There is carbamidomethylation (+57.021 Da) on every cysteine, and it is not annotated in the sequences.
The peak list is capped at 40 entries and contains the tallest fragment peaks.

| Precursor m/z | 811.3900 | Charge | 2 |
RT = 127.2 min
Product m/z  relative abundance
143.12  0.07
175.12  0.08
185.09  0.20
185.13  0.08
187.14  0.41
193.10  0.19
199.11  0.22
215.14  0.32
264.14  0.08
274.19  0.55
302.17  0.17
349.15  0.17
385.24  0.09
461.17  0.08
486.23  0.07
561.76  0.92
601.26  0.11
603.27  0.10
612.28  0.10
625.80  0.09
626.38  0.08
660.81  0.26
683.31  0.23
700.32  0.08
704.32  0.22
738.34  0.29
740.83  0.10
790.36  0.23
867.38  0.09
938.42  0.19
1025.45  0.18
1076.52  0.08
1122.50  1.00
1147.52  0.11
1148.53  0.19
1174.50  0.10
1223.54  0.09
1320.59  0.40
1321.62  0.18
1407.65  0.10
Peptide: TLSPTPSAEGYQ[Deamidated]DVR - near certain
Modified residues: deamidation on Q12; Theoretical neutral mass: 1620.7631 Da; Precursor mass error: +1.4 ppm; Bond coverage: 10 of 14; From protein: Actin-binding LIM protein 1 (ABLIM1, O14639); Location: 429-443; Taxon: Homo sapiens; Measured neutral mass: 1620.765 Da; Residues whose order the peaks leave open: T1-L2, G10-D13
What each peak is: y10 at 1122.50, y10 2+ at 561.76, y2 at 274.19, a2 at 187.14, y12 at 1320.59, b2 at 215.14, y6 at 738.34, y12 2+ at 660.81, internal PT at 199.11, y13 2+ at 704.32, internal SP at 185.09, y8 at 938.42, y9 at 1025.45, b3 at 302.17, y11 2+ at 612.28, y11-H2O 2+ at 603.27, y13 at 1407.65, y11 at 1223.54, y7 at 867.38, y1 at 175.12

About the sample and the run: Derived from Homo sapiens. The study develops improved snoRNA-based (47snoMEN) vectors for gene knock-down and protein replacement in human cells. SILAC proteomics compared the steady-state proteome of a stable U2OS GFP-SMN1 protein replacement line made with the 47snoMEN vector against the parental U2OS line, in three independent experiments with peptide fractionation. Sample details: strain: U2OS; material: whole cell lysate; method: SILAC (light vs heavy arginine), Q Exactive Top10 DDA. The proteins underwent trypsin digestion. Fragmentation by HCD.